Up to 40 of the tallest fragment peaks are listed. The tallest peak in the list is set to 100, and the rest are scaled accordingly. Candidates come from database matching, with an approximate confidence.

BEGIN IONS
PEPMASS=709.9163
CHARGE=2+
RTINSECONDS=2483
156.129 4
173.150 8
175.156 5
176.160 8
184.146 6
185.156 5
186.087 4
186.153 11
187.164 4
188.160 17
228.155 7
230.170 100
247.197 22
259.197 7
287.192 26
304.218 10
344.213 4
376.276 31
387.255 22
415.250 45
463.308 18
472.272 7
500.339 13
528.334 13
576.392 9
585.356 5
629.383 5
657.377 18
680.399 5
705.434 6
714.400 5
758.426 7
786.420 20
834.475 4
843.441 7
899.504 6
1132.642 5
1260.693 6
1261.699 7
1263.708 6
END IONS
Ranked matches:
- (tmt)-GAIGGEELSK(tmt) (95%)
Mods: a TMT 6/10/11-plex tag on the N-terminus and a TMT 6/10/11-plex tag on K10 | Formula: C56[13C]8H109N13[15N]2O20 | Precursor mass error: -0.1 ppm | Intensity explained: 48% | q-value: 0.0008 | Source protein: Kinesin-like protein (KIW84_074185, A0A9D4VRJ6) | Protein positions: 2-11 | Organism: Pisum sativum
What each peak is:
mz,ion
376.276,y1 +K(tmt)
463.308,y2 +S
576.392,y3 +L
705.434,y4 +E
834.475,y5 +E
1132.642,y9
287.192,b1 +(tmt)-G
528.334,b4 +AIG
585.356,b5 +G
714.400,b6 +E
843.441,b7 +E
259.197,a1
500.339,a4
230.170,tag ion

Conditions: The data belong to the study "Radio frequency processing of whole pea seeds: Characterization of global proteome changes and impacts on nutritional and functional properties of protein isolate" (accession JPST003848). Source organism: Lathyrus oleraceus subsp. oleraceus. Experimental condition: material: seed protein isolate. Proteolytic enzyme: trypsin. Data were collected with HCD fragmentation on Q Exactive.